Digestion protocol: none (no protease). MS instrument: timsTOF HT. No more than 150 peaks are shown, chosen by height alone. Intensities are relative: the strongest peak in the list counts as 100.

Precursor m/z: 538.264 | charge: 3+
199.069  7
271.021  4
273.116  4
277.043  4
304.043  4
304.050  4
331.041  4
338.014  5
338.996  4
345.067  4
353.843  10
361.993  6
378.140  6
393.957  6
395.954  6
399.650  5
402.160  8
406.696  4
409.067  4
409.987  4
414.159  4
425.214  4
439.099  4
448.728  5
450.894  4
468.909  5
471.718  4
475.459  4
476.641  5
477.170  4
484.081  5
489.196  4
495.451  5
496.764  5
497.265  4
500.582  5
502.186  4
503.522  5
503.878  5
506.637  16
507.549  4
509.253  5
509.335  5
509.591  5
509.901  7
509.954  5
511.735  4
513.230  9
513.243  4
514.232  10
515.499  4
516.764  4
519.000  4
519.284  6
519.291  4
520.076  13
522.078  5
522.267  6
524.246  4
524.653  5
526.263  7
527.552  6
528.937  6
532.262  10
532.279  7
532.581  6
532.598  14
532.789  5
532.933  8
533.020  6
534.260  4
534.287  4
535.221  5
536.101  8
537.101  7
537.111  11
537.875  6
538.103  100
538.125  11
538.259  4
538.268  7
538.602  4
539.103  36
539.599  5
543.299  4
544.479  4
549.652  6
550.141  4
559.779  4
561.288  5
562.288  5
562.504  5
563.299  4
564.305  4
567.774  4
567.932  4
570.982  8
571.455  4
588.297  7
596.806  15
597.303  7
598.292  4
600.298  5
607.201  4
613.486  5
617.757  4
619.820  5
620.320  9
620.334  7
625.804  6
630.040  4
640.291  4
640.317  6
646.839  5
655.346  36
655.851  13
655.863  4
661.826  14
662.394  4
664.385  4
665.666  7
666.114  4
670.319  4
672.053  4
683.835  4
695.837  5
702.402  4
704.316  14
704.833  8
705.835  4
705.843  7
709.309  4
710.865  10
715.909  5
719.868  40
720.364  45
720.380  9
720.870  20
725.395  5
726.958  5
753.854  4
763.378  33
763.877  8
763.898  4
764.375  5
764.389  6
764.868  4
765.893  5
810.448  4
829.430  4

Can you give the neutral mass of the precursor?
1611.770 Da = 3 × (m/z − 1.00728).

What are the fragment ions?
513.23 [y4] | 725.40 [y6] | 519.28 [y9 2+] | 619.82 [y11 2+] | 655.35 [y12 2+] | 719.87 [y13 2+] | 763.38 [y14 2+] | 509.25 [y14 3+] | 489.20 [b5] | 683.84 [b13 2+] | 646.84 [y12-NH3 2+] | 710.87 [y13-H2O 2+] | 532.26 [precursor-H2O 3+] | 532.60 [precursor-NH3 3+] | 538.27 [precursor 3+] | 402.16 [internal SEAN] | 509.59 [y14 3+ 13C] | 532.93 [precursor-NH3 3+ 13C] | 538.60 [precursor 3+ 13C] | 655.85 [y12 2+ 13C] | 720.36 [y13 2+ 13C] | 720.87 [y13 2+ 13C2] | 763.88 [y14 2+ 13C] | 764.38 [y14 2+ 13C2]

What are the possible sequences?
SSEANSPKSIVHEEV, confident